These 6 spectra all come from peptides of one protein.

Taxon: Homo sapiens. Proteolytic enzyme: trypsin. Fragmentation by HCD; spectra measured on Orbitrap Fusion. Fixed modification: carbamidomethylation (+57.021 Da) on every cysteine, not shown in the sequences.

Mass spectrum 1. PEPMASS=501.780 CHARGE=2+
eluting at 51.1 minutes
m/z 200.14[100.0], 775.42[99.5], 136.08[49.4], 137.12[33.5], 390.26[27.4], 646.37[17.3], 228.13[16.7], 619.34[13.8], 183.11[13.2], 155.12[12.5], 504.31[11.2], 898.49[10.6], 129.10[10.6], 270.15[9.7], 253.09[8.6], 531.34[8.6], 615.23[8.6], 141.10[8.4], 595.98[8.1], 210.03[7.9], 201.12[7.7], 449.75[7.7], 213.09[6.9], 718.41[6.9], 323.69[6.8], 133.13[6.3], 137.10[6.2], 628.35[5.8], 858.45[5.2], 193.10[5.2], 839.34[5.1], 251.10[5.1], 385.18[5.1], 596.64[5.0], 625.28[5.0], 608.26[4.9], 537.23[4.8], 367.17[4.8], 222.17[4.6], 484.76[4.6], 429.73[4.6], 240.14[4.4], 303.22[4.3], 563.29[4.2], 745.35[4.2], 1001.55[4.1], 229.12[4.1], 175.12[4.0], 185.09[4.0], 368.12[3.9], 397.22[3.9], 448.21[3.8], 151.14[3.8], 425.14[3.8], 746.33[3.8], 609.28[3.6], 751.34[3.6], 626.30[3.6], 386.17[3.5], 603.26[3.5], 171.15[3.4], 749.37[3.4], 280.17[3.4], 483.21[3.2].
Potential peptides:
1) NIGVDNPAAK(+4.03) [99%]
Ions assigned: y1 151.14, y2 222.17, y4 390.26, y5 504.31, y6 619.34, y7 718.41, y8 775.42, b2 228.13, y1-H2O 133.13, a2 200.14, int(PAA) 240.14, int(GVDN) 386.17

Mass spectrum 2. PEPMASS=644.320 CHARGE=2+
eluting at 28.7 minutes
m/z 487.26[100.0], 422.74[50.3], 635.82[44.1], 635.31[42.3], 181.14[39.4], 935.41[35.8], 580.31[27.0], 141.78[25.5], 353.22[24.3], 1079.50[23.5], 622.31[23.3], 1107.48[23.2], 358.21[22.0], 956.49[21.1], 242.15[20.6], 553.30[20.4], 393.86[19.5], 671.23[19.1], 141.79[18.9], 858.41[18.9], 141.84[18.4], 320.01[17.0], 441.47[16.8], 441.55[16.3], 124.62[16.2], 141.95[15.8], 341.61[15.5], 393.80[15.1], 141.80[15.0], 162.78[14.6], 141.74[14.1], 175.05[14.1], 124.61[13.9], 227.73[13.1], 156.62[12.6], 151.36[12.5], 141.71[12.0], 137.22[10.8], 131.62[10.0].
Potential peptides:
1) AGADEER(+6.02)AETAR(+6.02) [99%]
Ions assigned: y1 181.14, y3 353.22, y5 553.30, y6^2 358.21, y7^2 422.74, y8^2 487.26, b9 935.41, precursor-H2O^2 635.31, precursor-H2O^2 isotope 635.82

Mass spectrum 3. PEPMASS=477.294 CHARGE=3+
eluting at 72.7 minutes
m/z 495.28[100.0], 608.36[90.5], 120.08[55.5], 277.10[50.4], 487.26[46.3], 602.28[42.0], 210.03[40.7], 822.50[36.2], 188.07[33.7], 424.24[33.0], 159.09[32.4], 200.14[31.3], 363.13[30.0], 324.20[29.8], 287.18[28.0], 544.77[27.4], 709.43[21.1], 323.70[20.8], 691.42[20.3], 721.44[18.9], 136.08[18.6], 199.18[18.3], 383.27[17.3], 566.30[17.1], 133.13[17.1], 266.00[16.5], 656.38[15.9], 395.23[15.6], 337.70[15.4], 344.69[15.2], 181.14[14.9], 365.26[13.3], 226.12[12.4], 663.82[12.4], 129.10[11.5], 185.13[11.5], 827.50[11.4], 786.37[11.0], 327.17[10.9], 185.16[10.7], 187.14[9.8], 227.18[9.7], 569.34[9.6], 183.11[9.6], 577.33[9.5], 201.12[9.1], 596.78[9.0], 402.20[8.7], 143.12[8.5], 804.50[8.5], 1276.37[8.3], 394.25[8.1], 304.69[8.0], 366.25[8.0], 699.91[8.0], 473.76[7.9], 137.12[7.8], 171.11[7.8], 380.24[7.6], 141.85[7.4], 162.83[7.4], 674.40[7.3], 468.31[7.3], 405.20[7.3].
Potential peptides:
1) K(+4.03)IHPQTIIAGWR(+6.02) [99%]
Ions assigned: y1 181.14, y3 424.24, y4 495.28, y5 608.36, y6 721.44, b3 383.27, b5^2 304.69, b6 709.43, b7 822.50, b8^2 468.31, b3-H2O 365.26, b3-NH3 366.25, b6-H2O 691.42, b7-H2O 804.50, int(PQT) 327.17, immonium W 159.09

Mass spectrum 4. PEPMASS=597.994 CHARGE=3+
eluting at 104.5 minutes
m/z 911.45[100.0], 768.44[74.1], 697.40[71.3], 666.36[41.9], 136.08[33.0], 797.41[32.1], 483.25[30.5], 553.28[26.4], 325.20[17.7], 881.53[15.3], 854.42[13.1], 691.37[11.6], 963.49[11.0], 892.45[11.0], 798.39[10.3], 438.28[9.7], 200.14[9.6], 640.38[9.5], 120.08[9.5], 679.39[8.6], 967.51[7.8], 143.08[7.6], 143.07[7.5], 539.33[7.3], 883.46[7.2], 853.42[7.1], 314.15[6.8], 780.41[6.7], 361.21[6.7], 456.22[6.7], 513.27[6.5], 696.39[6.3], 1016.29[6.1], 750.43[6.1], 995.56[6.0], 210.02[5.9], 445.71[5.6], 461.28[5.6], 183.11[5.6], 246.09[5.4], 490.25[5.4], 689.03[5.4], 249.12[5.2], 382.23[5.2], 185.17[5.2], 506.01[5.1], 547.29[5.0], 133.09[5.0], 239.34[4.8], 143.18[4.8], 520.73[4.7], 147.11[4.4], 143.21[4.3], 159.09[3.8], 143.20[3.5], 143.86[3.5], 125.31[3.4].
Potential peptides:
1) FR(+6.02)QDLMNIAGTTLSSK(+4.03) [99%]
Ions assigned: y3 325.20, y4 438.28, y5 539.33, y6 640.38, y7 697.40, y8 768.44, y9 881.53, y10 995.56, b4 553.28, b5 666.36, b6 797.41, b7 911.45, b7^2 456.22, y7-H2O 679.39, y8-H2O 750.43, a7 883.46, int(MN) 246.09, immonium F 120.08

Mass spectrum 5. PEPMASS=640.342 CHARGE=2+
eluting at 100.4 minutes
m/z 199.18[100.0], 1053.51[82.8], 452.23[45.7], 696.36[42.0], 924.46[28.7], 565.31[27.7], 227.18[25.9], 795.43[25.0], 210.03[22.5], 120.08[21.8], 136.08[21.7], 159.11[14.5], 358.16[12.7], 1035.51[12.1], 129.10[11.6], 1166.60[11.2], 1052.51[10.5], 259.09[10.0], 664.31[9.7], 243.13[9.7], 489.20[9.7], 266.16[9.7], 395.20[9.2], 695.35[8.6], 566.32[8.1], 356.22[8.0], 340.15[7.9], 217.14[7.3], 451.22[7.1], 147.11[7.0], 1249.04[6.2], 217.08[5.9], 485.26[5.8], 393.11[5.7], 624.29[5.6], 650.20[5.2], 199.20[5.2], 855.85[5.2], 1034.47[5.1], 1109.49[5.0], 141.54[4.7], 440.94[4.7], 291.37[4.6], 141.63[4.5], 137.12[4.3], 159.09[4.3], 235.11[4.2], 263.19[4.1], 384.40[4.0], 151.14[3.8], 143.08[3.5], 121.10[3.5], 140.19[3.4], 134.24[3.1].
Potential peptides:
1) LIEEVMIGEDK(+4.03) [99%]
Ions assigned: y1 151.14, y2 266.16, y3 395.20, y4 452.23, y5 565.31, y6 696.36, y7 795.43, y8 924.46, y9 1053.51, y10 1166.60, b2 227.18, b3 356.22, b4 485.26, y9-H2O 1035.51, b5-H2O 566.32, a2 199.18, int(IE) 243.13, int(EE) 259.09, int(EEV-H2O) 340.15, int(EEV) 358.16, int(EEVM) 489.20

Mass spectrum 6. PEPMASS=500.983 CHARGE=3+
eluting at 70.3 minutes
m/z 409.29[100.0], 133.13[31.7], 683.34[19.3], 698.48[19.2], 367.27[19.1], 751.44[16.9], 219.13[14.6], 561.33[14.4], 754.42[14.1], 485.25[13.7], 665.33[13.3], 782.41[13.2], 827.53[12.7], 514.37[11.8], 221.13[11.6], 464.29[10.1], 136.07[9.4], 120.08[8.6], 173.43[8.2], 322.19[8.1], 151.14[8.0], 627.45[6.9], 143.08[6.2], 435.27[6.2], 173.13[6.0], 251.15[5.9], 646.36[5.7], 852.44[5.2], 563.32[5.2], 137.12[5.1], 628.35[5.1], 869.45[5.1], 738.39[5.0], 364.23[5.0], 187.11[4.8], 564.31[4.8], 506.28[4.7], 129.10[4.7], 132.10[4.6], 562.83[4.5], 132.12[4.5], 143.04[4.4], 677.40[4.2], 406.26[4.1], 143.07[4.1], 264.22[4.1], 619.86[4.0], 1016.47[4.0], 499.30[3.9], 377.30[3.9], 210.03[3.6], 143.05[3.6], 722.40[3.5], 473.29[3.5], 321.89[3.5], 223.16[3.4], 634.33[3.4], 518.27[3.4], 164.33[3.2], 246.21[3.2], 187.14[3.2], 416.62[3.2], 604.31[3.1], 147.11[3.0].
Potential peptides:
1) LK(+4.03)GSGNLEAIHIIK(+4.03) [99%]
Ions assigned: y1 151.14, y2 264.22, y3 377.30, y4 514.37, y5 627.45, y6 698.48, y7 827.53, b2 246.21, b6 561.33, b11^2 562.83, y1-H2O 133.13, y12-NH3^2 619.86, b11^2 isotope 563.32

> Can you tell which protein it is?
T-complex protein 1 subunit beta (CCT2, P78371).

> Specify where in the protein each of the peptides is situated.
AGADEERAETAR (14-25), NIGVDNPAAK (73-82), KIHPQTIIAGWR (120-131), FRQDLMNIAGTTLSSK (155-170), LKGSGNLEAIHIIK (190-203), LIEEVMIGEDK (348-358).

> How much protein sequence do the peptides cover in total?
Coverage 14% (75/535 residues).